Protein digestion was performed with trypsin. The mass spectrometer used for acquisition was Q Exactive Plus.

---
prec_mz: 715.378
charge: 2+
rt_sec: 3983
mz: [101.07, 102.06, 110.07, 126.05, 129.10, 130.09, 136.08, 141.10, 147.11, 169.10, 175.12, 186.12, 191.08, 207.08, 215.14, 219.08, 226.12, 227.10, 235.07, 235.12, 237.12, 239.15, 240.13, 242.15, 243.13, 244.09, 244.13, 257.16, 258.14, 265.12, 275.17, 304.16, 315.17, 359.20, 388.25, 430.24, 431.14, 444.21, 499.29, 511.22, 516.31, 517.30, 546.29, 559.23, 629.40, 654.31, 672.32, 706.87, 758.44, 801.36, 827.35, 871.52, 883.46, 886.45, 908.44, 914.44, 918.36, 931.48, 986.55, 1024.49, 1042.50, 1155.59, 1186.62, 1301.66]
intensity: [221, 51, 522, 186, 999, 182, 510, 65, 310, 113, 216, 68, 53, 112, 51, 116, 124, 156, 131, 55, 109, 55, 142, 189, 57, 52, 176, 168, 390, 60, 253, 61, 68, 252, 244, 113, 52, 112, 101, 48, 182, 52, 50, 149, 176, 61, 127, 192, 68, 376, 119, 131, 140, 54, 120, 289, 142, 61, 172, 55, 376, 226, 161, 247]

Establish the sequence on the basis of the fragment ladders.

The precursor sits at m/z 715.378 with charge 2+, so the neutral mass is 1428.741 Da.

Series: y; read from: C-terminus; start: water plus a proton (19.018):
y1 147.11: +128.09 = K
y2 275.17: +128.06 = Q
y3 388.25: +113.08 = L/I
y4 516.31: +128.06 = Q
y5 629.40: +113.09 = L/I
y6 758.44: +129.04 = E
y7 871.52: +113.08 = L/I
y8 986.55: +115.03 = D
y10 1186.62: +200.07 = possibly A + E
y11 1301.66: +115.04 = D
Interval from the last y ion to the full peptide (MH+): 128.09 = K

Series: b; read from: N-terminus; start: a proton (1.007):
b2 244.13: +243.12 = possibly D + K, or R + S
b3 315.17: +71.04 = A
b4 444.21: +129.04 = E
b5 559.23: +115.02 = D
b6 672.32: +113.09 = L/I
b7 801.36: +129.04 = E
b8 914.44: +113.08 = L/I
b9 1042.50: +128.06 = Q
b10 1155.59: +113.09 = L/I
Step from the final b ion to the whole peptide (MH+ - H2O): 256.15 = possibly K + Q

Spectrum assigned to KDAEDLELQIQK (calc. 1428.746 Da). Caveat: nothing in these steps tells L from I.

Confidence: 0.99
Ions assigned:
y1+	147.11
y2+	275.17
y3+	388.25
y4+	516.31
y5+	629.40
y6+	758.44
y7+	871.52
y8+	986.55
y10+	1186.62
y11+	1301.66
b2+	244.13
b3+	315.17
b4+	444.21
b5+	559.23
b6+	672.32
b7+	801.36
b8+	914.44
b9+	1042.50
b10+	1155.59
y1-H2O+	129.10
y1-NH3+	130.09
y2-H2O+	257.16
y2-NH3+	258.14
y4-NH3+	499.29
b2-H2O+	226.12
b2-NH3+	227.10
b6-H2O+	654.31
b9-H2O+	1024.49
a8+	886.45
p-NH3++	706.87
int. LE-CO	215.14
int. LQ	242.15
int. LE	243.13
int. DAED	431.14
Q immonium	101.07
E immonium	102.06